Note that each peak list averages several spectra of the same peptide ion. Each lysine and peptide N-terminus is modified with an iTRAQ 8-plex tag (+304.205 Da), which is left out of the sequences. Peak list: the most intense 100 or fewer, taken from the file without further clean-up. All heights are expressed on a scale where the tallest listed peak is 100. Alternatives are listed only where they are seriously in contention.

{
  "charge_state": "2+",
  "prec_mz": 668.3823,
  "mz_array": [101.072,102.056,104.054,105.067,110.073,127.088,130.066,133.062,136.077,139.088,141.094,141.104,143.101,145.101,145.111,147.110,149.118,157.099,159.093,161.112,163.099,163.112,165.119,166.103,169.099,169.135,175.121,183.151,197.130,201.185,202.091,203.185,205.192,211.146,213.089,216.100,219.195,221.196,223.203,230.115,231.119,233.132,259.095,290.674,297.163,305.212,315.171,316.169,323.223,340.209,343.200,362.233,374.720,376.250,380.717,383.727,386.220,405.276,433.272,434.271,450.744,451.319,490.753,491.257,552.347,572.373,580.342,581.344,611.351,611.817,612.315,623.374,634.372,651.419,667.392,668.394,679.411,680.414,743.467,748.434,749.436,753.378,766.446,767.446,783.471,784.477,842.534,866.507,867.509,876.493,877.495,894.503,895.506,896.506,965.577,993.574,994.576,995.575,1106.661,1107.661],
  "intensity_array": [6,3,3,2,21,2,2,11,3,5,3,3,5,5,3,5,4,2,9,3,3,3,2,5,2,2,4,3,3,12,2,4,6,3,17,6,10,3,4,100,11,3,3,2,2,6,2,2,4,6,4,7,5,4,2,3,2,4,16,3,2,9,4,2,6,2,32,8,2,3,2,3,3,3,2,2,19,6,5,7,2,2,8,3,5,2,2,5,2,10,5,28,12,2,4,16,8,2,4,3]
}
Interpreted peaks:
ion	m/z
y(1)	133.062
y(2)	230.115
y(3)	343.200
b(1)	362.233
b(2)	433.272
b(3)	580.342
b(4)	679.411
b(5)	766.446
b(6)	894.503
b(7)	993.574
b(8)	1106.661
y(2)-NH3	213.089
b(5)-H2O	748.434
b(6)-H2O	876.493
a(2)	405.276
a(3)	552.347
a(4)	651.419
a(6)	866.507
a(7)	965.577
precursor++	668.394
LP-CO internal	183.151
LP internal	211.146
SQ internal	216.100
VSQ internal	315.171
Q immonium	101.072
intact tag	305.212
y(2) isotope	231.119
b(2) isotope	434.271
b(3) isotope	581.344
b(4) isotope	680.414
b(5)-H2O isotope	749.436
b(5) isotope	767.446
a(6) isotope	867.509
b(6)-H2O isotope	877.495
b(6) isotope	895.506
b(6) 2nd isotope	896.506
b(7) isotope	994.576
b(7) 2nd isotope	995.575
b(8) isotope	1107.661
Assignment: GAFVSQVLPN, probability 99%
Modified residues: only the fixed ones | Calculated mass: 1334.7501 Da | Intensity explained: 62% | Residues whose order the peaks leave open: none

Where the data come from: This one is from Escherichia coli. Fragmentation mode: HCD.